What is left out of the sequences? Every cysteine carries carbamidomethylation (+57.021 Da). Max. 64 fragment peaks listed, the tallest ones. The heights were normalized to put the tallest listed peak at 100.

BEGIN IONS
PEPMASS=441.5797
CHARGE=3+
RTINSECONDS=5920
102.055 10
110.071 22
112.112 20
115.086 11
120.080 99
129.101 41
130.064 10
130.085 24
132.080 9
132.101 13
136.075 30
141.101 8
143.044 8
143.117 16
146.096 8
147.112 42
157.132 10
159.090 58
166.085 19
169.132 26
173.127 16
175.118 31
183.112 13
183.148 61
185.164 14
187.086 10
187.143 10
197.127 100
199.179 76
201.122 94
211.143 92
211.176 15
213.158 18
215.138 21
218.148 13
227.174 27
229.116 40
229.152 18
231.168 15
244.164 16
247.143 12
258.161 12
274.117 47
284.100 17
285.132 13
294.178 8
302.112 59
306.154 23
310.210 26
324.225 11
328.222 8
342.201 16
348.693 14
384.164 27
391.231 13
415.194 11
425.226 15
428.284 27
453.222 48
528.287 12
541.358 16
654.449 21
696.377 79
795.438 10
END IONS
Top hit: ILDWVPAHFPK, 0.99
Modified residues: none
Calculated mass: 1321.7183 Da
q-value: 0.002
Observed mass: 1321.717 Da
Termini: one end was not made by the enzyme
Order taken from the database: W4-V5, P6-A7
Explained peaks:
m/z 120.08: immonium F
m/z 696.38: y6
m/z 199.18: a2
m/z 159.09: immonium W
m/z 453.22: internal PAHF
m/z 147.11: y1
m/z 129.10: y1-H2O
m/z 227.17: b2
m/z 130.09: y1-NH3
m/z 306.15: internal PAH
m/z 110.07: immonium H
m/z 244.16: y2
m/z 342.20: b3
m/z 348.69: y6^2
m/z 391.23: y3
m/z 415.19: internal LDW
m/z 795.44: b7

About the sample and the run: Peptides were produced with trypsin as the protease. For these measurements the instrument was Q Exactive Plus and fragmentation was done by HCD.